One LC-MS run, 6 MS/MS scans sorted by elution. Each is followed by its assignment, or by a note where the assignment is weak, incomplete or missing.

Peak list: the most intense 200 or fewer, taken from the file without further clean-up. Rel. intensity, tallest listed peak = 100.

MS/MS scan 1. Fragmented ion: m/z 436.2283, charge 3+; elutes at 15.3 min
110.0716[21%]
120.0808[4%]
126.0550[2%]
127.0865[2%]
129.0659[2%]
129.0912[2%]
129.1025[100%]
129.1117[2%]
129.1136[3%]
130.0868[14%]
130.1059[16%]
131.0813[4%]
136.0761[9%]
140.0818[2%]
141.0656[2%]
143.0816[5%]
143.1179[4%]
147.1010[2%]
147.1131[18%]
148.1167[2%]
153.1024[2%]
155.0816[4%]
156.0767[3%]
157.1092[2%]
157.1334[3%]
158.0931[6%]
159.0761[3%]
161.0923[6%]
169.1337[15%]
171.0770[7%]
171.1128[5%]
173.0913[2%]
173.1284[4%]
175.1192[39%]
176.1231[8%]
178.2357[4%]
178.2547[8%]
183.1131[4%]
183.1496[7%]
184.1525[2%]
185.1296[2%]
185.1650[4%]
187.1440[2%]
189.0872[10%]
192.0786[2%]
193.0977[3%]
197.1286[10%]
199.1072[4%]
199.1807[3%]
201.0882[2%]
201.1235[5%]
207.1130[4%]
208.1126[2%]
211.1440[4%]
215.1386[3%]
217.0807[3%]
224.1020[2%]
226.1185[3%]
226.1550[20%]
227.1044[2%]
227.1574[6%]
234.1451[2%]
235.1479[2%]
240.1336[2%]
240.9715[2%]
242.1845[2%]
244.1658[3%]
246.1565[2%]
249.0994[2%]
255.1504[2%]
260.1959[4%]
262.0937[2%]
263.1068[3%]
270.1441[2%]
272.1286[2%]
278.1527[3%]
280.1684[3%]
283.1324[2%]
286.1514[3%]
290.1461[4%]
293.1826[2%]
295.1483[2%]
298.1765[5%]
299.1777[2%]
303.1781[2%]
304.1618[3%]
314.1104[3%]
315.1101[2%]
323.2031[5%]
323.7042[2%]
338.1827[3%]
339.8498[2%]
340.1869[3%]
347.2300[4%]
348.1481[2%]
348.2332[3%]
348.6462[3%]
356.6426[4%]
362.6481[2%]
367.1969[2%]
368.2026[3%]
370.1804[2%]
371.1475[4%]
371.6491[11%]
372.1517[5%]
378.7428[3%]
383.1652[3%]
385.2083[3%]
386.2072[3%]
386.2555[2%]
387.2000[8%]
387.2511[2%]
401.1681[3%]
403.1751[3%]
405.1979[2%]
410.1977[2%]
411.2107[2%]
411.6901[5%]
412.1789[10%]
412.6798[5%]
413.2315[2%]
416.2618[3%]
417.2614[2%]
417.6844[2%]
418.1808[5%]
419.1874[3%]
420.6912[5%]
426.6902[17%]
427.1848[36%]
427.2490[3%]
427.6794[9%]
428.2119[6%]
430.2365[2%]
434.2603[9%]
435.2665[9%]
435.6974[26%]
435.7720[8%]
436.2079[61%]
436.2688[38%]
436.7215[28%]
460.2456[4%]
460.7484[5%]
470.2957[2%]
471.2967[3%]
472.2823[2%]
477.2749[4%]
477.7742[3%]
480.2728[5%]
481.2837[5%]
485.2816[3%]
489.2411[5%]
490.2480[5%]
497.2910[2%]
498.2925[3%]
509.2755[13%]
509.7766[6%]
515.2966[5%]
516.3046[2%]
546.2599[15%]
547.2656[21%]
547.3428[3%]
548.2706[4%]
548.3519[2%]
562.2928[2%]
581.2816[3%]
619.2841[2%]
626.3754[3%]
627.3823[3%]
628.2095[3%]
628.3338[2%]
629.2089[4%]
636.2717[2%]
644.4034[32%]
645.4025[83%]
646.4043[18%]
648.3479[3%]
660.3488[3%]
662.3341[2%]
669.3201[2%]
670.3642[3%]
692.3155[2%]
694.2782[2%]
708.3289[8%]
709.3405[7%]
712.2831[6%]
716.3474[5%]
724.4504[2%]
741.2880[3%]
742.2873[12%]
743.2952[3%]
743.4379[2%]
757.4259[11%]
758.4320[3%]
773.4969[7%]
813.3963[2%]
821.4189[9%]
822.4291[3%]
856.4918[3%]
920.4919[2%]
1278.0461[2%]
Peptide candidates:
  TSTPVIEEM[Oxidation]RK | 0.90
Modified residues: oxidation on M9; Calculated mass: 1305.6599 Da; Intensity explained: 20%; Species: Moorella thermoacetica; Order not fixed by the main ion series: T1-S2, E8-R10
Matched peaks:
y1 147.1131
y4++ 290.1461
y5 708.3289
y6 821.4189
y6++ 411.2107
y7 920.4919
y7++ 460.7484
y8++ 509.2755
y8+++ 339.8498
b2 189.0872
y1-H2O 129.1025
y1-NH3 130.0868
y4-CH4SO 515.2966
y6-CH4SO 757.4259
y7-CH4SO 856.4918
y8-CH4SO++ 477.2749
b2-H2O 171.0770
b3-H2O 272.1286
a2 161.0923
Imm-R 129.1136
y1 13C 148.1167
y8+++ 13C 340.1869
y8-CH4SO++ 13C 477.7742
y8++ 13C 509.7766
y4-CH4SO 13C 516.3046
y6-CH4SO 13C 758.4320
y6 13C 822.4291

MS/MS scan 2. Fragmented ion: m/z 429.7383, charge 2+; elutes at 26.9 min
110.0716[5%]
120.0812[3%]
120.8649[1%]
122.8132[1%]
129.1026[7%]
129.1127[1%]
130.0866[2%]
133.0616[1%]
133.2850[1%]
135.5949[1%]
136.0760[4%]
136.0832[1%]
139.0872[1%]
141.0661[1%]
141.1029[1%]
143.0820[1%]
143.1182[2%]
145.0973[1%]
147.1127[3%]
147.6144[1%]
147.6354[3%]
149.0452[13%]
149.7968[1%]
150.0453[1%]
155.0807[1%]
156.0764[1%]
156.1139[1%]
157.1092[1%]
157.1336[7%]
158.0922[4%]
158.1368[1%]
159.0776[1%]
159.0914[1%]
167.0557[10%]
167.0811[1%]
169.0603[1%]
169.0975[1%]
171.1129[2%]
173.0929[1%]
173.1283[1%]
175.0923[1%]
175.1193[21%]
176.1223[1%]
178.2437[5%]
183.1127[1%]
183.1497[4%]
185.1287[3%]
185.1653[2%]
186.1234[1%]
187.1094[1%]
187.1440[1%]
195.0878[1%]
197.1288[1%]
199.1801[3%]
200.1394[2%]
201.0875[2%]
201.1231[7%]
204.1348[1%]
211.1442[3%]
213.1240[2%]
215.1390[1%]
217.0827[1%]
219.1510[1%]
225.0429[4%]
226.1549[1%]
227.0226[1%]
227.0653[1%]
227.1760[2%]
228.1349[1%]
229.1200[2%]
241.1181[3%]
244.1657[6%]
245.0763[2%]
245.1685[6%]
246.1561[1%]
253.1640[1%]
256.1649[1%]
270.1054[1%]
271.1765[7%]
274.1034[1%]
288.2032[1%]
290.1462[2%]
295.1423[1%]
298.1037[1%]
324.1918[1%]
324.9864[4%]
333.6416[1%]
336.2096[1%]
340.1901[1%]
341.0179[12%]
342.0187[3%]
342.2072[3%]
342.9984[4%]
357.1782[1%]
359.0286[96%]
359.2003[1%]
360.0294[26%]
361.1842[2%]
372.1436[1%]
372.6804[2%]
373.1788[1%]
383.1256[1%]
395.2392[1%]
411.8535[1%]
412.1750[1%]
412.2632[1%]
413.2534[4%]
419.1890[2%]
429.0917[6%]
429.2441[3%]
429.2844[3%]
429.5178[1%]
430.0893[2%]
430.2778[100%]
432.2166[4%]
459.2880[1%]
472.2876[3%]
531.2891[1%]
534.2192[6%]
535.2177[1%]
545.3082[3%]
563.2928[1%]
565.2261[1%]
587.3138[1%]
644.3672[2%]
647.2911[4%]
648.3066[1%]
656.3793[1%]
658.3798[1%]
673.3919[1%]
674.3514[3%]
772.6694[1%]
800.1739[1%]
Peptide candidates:
  EALLAADR | 0.90
Modified residues: none; Calculated mass: 857.4607 Da; Intensity explained: 8%; Order not fixed by the main ion series: E1-A2
Matched peaks:
y1 175.1193
y2 290.1462
y3 361.1842
y4 432.2166
y5 545.3082
b2 201.0875
y1-H2O 157.1092
y1-NH3 158.0922
a2 173.0929
Imm-R 129.1127
y1 13C 176.1223

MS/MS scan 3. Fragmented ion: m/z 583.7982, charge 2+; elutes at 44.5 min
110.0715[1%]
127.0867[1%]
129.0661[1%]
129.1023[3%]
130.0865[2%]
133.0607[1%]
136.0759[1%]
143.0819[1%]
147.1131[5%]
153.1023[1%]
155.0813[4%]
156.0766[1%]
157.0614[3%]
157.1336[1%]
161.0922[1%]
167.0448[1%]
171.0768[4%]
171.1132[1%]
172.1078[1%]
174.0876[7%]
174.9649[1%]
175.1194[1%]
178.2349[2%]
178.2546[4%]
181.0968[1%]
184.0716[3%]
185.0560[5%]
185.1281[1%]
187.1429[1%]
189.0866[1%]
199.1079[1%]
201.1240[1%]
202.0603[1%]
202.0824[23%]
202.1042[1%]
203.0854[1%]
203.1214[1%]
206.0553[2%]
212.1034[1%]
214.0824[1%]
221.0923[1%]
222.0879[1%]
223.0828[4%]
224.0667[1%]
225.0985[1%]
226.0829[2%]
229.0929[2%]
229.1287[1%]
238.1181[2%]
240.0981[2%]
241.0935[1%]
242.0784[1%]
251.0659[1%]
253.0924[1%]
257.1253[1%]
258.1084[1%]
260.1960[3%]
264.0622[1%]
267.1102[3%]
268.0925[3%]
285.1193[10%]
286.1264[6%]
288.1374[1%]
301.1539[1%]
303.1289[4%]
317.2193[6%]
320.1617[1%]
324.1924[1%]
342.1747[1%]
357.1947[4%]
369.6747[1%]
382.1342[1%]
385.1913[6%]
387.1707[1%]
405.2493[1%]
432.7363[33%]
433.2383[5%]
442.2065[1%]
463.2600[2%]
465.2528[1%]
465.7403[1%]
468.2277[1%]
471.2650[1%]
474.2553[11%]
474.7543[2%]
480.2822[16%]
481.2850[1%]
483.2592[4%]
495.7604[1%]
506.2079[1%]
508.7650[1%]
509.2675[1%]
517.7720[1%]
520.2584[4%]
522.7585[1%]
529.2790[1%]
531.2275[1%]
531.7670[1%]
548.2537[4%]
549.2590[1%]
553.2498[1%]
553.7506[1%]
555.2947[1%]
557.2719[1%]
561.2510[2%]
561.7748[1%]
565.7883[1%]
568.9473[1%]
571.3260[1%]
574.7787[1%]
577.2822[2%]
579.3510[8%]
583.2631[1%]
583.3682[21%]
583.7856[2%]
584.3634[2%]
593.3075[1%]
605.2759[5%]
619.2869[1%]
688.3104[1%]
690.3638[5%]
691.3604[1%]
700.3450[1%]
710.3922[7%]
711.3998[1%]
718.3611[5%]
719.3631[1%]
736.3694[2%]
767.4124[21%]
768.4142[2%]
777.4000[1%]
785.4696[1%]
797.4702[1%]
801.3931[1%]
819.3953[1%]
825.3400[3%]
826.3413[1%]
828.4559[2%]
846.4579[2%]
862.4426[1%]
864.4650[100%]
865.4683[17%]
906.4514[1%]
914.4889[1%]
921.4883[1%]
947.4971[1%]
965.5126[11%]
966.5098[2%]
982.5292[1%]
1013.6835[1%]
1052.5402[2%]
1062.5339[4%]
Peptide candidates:
  NSTPGMVYGLK | 0.99
Modified residues: none; Calculated mass: 1165.5801 Da; Intensity explained: 69%; Order not fixed by the main ion series: none
Matched peaks:
y1 147.1131
y2 260.1960
y3 317.2193
y4 480.2822
y5 579.3510
y6 710.3922
y7 767.4124
y8 864.4650
y8++ 432.7363
y9 965.5126
y9++ 483.2592
y10 1052.5402
b2 202.0824
b3 303.1289
y1-H2O 129.1023
y1-NH3 130.0865
y4-NH3 463.2600
y9-H2O 947.4971
y9-H2O++ 474.2553
y10-H2O++ 517.7720
b2-H2O 184.0716
b2-NH3 185.0560
b3-H2O 285.1193
a2 174.0876
int(PG-CO) 127.0867
int(PG) 155.0813
int(ST-CO) 161.0922
int(ST-H2O) 171.0768
int(GL) 171.1132
int(TP-H2O) 181.0968
int(ST) 189.0866
int(TP) 199.1079
int(YG) 221.0923
int(GMV) 288.1374
int(VYG) 320.1617
int(PGMV) 385.1913
int(TPGM) 387.1707
int(PGMVY) 548.2537
int(PGMVYG) 605.2759
Imm-Y 136.0759
b2 13C 203.0854
y8++ 13C 433.2383
y9-H2O++ 13C 474.7543
y4 13C 481.2850
int(PGMVY) 13C 549.2590
y6 13C 711.3998
y7 13C 768.4142
y8 13C 865.4683
y9 13C 966.5098

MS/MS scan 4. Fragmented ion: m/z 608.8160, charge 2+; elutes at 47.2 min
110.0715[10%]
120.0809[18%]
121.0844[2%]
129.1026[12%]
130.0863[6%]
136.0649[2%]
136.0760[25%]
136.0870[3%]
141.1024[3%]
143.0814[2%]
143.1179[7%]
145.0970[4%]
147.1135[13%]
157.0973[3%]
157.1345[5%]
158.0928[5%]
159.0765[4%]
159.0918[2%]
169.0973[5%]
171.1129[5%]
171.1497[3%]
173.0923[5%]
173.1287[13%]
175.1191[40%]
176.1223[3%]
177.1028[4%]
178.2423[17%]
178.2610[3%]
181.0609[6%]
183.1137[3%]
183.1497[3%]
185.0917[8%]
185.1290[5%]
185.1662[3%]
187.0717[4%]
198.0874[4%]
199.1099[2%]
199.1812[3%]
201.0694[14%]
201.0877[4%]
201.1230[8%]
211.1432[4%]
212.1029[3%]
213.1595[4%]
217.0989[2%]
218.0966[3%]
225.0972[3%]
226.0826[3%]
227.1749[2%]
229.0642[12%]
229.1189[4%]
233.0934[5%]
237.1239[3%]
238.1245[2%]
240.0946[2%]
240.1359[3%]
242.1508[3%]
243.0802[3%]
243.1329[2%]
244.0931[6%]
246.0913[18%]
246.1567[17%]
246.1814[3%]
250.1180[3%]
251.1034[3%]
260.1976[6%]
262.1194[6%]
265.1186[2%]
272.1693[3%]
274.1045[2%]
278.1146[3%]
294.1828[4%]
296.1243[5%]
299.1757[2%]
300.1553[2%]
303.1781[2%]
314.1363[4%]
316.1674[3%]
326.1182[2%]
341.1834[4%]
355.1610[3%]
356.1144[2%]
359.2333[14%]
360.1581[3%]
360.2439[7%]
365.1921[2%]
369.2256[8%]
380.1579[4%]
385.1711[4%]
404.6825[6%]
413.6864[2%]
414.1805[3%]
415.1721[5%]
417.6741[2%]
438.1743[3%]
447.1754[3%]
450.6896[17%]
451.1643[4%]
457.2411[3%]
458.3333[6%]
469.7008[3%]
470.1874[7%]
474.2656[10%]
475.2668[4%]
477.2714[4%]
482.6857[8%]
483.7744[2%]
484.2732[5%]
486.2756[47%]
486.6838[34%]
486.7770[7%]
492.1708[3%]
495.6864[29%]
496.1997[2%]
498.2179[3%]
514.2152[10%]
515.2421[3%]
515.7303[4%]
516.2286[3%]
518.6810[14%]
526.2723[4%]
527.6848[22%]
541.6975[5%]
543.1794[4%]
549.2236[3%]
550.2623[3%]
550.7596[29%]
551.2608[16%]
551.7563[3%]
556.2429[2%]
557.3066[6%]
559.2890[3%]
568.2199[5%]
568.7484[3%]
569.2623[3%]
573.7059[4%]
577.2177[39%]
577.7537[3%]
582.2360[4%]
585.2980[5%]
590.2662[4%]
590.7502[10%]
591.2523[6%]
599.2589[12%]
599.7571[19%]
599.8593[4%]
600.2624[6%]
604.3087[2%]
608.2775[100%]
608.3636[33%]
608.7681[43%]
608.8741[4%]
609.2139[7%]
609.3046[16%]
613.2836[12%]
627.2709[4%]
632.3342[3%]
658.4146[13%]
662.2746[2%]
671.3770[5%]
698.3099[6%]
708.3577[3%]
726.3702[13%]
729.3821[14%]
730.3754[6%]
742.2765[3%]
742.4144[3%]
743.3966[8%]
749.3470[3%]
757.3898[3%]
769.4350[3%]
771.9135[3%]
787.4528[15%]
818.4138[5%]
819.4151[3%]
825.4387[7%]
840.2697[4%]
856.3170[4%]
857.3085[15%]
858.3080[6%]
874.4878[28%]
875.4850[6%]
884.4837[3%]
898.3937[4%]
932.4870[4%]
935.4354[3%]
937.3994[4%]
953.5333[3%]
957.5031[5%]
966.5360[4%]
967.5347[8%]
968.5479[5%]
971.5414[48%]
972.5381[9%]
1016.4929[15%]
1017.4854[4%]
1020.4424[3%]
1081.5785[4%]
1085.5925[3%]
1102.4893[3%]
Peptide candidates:
  MNPSEAEVLVK | 0.99
Modified residues: none; Calculated mass: 1215.6169 Da; Intensity explained: 20%; Order not fixed by the main ion series: A6-E7, V8-L9
Matched peaks:
y1 147.1135
y2 246.1814
y4 458.3333
y6 658.4146
y7 787.4528
y8 874.4878
y9 971.5414
y9++ 486.2756
y10 1085.5925
b2 246.0913
y1-H2O 129.1026
y1-NH3 130.0863
y9-H2O 953.5333
y9-H2O++ 477.2714
b2-NH3 229.0642
b3-NH3 326.1182
b7-NH3 742.2765
a2 218.0966
int(PSE-H2O) 296.1243
int(AEV) 300.1553
int(PSE) 314.1363
int(PSEA) 385.1711
int(PSEAE) 514.2152
int(PSEAEV) 613.2836
y9++ 13C 486.7770
y8 13C 875.4850
y9 13C 972.5381

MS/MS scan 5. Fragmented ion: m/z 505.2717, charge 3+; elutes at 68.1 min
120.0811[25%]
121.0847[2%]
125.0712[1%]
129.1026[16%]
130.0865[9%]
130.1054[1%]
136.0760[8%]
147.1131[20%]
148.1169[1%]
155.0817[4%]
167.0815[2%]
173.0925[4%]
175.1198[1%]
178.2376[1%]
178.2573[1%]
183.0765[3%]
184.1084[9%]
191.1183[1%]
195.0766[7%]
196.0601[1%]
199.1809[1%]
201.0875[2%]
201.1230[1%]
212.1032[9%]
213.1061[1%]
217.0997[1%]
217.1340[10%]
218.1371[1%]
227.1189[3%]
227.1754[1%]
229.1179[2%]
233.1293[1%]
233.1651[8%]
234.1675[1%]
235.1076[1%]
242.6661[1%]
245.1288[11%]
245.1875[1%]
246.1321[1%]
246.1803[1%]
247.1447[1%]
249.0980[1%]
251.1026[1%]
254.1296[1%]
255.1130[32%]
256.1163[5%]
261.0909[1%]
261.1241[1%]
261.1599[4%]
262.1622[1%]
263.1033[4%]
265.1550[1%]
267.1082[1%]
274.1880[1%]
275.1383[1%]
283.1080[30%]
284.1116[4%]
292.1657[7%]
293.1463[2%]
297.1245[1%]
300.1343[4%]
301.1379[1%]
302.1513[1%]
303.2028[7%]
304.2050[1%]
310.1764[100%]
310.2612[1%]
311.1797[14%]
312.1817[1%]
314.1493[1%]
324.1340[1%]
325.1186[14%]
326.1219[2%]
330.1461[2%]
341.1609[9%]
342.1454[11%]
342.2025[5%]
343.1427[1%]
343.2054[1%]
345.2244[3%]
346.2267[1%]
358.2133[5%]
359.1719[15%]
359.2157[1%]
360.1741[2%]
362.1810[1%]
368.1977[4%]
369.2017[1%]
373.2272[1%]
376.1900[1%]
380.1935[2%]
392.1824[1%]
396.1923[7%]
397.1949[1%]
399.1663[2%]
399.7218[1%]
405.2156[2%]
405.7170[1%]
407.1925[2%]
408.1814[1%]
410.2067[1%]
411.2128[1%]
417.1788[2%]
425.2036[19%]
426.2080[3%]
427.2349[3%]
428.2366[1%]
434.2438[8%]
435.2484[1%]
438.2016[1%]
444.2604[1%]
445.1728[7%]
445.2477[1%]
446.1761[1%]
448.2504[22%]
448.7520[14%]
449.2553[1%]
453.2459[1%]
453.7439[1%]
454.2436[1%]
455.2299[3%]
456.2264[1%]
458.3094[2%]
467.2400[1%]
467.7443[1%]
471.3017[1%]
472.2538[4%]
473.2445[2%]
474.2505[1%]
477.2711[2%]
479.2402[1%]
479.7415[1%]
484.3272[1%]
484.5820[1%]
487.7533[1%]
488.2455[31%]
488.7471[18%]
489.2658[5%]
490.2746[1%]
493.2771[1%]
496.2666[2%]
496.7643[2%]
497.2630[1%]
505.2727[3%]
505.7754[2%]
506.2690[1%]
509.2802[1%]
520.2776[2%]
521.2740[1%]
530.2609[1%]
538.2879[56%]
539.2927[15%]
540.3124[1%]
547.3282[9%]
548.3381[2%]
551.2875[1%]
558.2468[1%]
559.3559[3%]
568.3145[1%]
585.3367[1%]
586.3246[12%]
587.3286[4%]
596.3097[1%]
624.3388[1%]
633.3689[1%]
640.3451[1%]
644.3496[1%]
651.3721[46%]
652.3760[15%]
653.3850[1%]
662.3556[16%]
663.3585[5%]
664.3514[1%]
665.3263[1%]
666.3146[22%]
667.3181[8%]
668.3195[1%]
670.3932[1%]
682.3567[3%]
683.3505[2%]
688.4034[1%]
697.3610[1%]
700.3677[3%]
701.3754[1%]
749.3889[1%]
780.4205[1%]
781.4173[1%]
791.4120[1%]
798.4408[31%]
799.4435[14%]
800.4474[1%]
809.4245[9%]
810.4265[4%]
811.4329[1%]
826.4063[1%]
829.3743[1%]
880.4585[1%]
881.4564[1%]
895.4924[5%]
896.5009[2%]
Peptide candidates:
  EHLLFGEETLAVR | 0.70
Matched peaks:
y1 175.1198
y2 274.1880
y3 345.2244
y4 458.3094
y5 559.3559
y6 688.4034
b2 267.1082
b3 380.1935
b4 493.2771
b4++ 247.1447
b5 640.3451
b6 697.3610
b7 826.4063
y6-H2O 670.3932
b2-H2O 249.0980
b3-H2O 362.1810
p+++ 505.2727
Imm-F 120.0811
Imm-F 13C 121.0847
y3 13C 346.2267
Probable second peptide in the scan: NPFILDYK (2+), giving y1 147.1131, b2 212.1032, y2 310.1764, b3 359.1719, y3 425.2036, b4 472.2538, y4 538.2879, b5 585.3367, y5 651.3721, b6 700.3677, y6 798.4408, y7 895.4924

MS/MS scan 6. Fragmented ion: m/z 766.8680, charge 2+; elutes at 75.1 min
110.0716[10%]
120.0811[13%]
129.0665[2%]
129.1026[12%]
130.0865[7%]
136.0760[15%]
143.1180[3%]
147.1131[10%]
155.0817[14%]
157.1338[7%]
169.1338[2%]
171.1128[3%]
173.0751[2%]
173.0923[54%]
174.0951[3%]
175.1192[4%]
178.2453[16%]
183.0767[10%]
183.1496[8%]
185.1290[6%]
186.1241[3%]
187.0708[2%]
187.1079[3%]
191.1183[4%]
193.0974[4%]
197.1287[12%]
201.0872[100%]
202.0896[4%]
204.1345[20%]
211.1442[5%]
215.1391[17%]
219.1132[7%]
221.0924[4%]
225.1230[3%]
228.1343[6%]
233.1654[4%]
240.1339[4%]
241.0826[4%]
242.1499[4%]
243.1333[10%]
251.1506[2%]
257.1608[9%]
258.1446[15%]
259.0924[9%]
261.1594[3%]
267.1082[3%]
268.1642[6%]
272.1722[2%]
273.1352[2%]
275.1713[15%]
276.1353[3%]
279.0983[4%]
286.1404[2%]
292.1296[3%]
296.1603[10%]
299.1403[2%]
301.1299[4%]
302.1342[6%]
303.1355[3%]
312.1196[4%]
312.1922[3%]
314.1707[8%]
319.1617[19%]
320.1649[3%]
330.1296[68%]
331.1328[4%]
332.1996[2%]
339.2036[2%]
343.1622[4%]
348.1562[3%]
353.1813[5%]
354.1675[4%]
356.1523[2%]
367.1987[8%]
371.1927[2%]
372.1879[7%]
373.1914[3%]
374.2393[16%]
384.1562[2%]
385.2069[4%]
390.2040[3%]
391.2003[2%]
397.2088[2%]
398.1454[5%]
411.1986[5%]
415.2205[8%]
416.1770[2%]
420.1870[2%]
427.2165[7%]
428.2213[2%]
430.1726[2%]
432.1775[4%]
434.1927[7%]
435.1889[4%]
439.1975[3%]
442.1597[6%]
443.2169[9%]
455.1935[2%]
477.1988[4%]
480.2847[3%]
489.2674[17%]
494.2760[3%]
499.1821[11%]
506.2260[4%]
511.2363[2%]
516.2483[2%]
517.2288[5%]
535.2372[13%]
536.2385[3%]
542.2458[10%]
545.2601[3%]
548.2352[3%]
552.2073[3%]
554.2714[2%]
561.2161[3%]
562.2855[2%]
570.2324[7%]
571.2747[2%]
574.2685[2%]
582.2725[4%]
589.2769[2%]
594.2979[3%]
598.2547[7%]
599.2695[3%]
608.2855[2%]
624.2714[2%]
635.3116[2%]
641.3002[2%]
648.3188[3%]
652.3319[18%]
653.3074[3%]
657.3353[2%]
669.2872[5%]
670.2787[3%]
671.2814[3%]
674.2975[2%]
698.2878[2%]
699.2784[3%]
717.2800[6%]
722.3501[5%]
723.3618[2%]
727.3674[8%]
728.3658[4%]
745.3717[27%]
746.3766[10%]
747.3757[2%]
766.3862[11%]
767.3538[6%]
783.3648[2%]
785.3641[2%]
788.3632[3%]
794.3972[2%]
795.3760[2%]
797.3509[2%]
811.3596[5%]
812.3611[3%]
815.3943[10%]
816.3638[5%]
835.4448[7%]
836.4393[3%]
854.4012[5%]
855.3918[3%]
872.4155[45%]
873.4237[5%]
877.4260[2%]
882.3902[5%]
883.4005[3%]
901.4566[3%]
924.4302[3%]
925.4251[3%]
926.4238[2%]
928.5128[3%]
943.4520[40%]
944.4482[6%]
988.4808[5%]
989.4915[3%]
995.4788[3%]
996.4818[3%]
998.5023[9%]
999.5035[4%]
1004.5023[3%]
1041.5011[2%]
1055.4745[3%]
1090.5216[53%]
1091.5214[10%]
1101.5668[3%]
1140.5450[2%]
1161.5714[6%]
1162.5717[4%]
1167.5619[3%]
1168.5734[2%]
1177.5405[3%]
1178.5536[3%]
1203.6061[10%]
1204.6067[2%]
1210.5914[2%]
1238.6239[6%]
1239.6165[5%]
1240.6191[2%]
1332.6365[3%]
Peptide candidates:
  AEEIFAGYYDVQK | 0.99
Modified residues: none; Calculated mass: 1531.7195 Da; Intensity explained: 54%; Order not fixed by the main ion series: A1-E2
Matched peaks:
y1 147.1131
y2 275.1713
y3 374.2393
y4 489.2674
y5 652.3319
y6 815.3943
y7 872.4155
y8 943.4520
y9 1090.5216
y10 1203.6061
y11 1332.6365
b2 201.0872
b3 330.1296
b4 443.2169
y1-H2O 129.1026
y1-NH3 130.0865
y2-H2O 257.1608
y2-NH3 258.1446
y7-H2O 854.4012
y7-NH3 855.3918
y12-H2O++ 722.3501
b2-H2O 183.0767
b3-H2O 312.1196
a2 173.0923
a3 302.1342
a4 415.2205
int(AG) 129.0665
int(FA-CO) 191.1183
int(GY-CO) 193.0974
int(EI-CO) 215.1391
int(FA) 219.1132
int(GY) 221.0924
int(EI-H2O) 225.1230
int(VQ) 228.1343
int(IF-CO) 233.1654
int(EE-H2O) 241.0826
int(EI) 243.1333
int(EE) 259.0924
int(IF) 261.1594
int(FAG) 276.1353
int(YD) 279.0983
int(AGY) 292.1296
int(IFA) 332.1996
int(DVQ) 343.1622
int(GYY) 384.1562
int(EIF) 390.2040
int(FAGY) 439.1975
int(YYD) 442.1597
int(AGYY) 455.1935
int(GYYD) 499.1821
int(YDVQ) 506.2260
Imm-F 120.0811
Imm-Y 136.0760
a2 13C 174.0951
b2 13C 202.0896
a3 13C 303.1355
b3 13C 331.1328
y7 13C 873.4237
y8 13C 944.4482
y9 13C 1091.5214
y10 13C 1204.6067

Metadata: Sample species: Moorella thermoacetica ATCC 39073. The proteins were cleaved with trypsin. Instrument = Orbitrap Fusion Lumos; fragmentation = HCD.